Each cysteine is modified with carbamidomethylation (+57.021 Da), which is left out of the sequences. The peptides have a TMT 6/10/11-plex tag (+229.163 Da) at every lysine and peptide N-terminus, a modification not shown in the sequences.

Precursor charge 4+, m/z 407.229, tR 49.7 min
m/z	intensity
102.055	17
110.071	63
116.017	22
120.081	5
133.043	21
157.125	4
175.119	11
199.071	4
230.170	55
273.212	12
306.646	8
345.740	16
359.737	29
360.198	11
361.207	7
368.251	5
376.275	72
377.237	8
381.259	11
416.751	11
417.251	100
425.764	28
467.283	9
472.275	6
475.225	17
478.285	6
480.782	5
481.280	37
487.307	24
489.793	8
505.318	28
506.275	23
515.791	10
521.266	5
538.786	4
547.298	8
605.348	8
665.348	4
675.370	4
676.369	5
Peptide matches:
1. MKDQCEK: secure
Intensity explained: 55%
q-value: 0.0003
Protein: Clusterin (CLU, P25473)
Precursor neutral mass: 1624.887 Da
Identified fragments: 417.25 -> b3^2+ | 376.28 -> y1 | 230.17 -> whole tag | 481.28 -> b4^2+ | 359.74 -> b2^2+ | 505.32 -> y2 | 487.31 -> y2-H2O | 133.04 -> immonium C(cam) | 102.06 -> immonium E | 361.21 -> b1 | 472.28 -> b4-H2O^2+ | 665.35 -> y3

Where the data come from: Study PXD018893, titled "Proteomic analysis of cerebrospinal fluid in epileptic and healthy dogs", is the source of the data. This one is from Canis lupus familiaris. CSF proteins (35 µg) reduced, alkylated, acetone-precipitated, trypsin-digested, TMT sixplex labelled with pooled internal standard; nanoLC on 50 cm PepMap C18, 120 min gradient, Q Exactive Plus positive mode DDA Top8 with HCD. Experimental condition: material: cerebrospinal fluid. Peptides were produced with trypsin as the protease. Instrument for these spectra: Q Exactive Plus.